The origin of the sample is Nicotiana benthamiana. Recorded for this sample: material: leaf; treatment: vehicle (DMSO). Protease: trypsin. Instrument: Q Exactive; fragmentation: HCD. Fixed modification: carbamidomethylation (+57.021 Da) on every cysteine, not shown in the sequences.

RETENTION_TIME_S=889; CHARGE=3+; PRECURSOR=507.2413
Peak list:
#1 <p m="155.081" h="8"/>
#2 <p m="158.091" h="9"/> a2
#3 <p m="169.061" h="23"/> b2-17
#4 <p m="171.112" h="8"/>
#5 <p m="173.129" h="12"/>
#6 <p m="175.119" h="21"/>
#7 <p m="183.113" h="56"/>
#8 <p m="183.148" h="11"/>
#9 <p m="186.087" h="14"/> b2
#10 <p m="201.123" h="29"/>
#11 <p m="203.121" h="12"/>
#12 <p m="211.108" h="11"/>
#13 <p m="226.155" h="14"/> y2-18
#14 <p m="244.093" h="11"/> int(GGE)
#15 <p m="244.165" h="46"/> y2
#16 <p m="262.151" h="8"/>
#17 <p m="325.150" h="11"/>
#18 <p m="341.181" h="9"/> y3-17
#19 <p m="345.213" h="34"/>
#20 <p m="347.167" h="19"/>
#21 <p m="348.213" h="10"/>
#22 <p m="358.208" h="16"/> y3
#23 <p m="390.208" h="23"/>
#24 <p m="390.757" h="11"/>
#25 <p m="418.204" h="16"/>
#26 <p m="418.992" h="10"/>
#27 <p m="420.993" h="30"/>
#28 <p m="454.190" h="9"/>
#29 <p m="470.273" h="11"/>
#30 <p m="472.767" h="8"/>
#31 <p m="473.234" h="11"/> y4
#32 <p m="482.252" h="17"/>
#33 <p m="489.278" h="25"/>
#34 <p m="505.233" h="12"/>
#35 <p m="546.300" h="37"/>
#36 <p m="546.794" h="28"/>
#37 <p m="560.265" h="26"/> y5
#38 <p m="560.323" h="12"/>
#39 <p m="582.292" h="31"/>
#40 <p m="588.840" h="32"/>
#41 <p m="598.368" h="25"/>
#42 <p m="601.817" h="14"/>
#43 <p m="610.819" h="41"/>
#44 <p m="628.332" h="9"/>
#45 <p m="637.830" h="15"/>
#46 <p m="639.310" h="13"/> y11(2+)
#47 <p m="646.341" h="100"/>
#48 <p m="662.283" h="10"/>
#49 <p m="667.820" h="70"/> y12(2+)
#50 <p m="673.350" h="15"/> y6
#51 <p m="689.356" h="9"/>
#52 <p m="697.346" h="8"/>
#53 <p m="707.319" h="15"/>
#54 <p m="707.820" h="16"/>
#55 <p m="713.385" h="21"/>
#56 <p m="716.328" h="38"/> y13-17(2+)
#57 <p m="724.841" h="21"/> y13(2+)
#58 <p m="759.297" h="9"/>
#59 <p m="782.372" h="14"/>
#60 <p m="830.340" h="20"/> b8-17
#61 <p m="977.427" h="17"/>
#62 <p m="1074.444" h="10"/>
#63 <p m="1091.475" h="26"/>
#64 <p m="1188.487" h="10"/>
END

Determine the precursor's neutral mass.
With 1.00728 as the proton mass, (m/z − 1.00728) × 3 = 1518.702 Da.

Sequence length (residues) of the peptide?
It contains 14 residues.

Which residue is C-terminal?
K, that is, lysine.

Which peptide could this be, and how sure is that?
ANGGERFDLSDNPK - 99%